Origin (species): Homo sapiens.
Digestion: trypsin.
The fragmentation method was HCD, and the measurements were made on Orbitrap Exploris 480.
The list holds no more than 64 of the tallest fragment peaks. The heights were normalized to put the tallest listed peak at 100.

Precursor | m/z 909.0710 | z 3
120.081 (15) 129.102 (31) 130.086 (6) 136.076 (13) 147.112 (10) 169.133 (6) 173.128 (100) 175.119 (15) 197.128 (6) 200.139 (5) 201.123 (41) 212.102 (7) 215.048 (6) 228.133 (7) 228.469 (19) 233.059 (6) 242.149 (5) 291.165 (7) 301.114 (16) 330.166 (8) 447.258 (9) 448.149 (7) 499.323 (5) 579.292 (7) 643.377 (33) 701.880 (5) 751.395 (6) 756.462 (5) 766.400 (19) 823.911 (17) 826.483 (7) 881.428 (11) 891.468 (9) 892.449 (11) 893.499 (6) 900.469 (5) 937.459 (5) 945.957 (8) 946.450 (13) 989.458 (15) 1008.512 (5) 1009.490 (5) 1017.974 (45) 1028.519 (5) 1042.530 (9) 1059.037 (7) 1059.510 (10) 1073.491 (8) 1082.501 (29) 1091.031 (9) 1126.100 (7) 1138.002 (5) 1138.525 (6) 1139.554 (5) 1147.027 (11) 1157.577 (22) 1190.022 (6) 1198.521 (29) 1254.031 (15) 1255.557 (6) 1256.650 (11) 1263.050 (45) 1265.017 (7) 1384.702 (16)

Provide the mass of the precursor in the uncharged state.
Computed: 2724.191 Da. Method: (m/z − 1.00728) × 3.

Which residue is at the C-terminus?
R (arginine).

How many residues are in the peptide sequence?
Residue count: 24.

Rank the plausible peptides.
{"TVECEEGSEDDESLREMVELAAQR": "99%"}

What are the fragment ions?
173.128 = a2, 175.119 = y1, 201.123 = b2, 215.048 = int(EC-H2O), 233.059 = int(EC), 330.166 = b3, 701.880 = y12++, 766.400 = y13++, 823.911 = y14++, 881.428 = y15++, 900.469 = y8-NH3, 945.957 = y16++, 946.450 = y16++ 13C, 989.458 = y17++, 1017.974 = y18++, 1028.519 = y9-H2O, 1073.491 = y19-H2O++, 1082.501 = y19++, 1138.002 = y20-H2O++, 1147.027 = y20++, 1190.022 = y21-NH3++, 1198.521 = y21++, 1254.031 = y22-H2O++, 1263.050 = y22++

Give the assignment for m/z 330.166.
For m/z 330.166, the assignment is b3: the first 3 residues (TVE), charge 1+.

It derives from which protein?
Cleavage and polyadenylation specificity factor subunit 3 (CPSF3, Q9UKF6), residues 652 to 675.

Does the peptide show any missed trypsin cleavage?
1, namely after R15.

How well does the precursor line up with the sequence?
The deviation from the calculated m/z of 909.0691 is +2.1 ppm.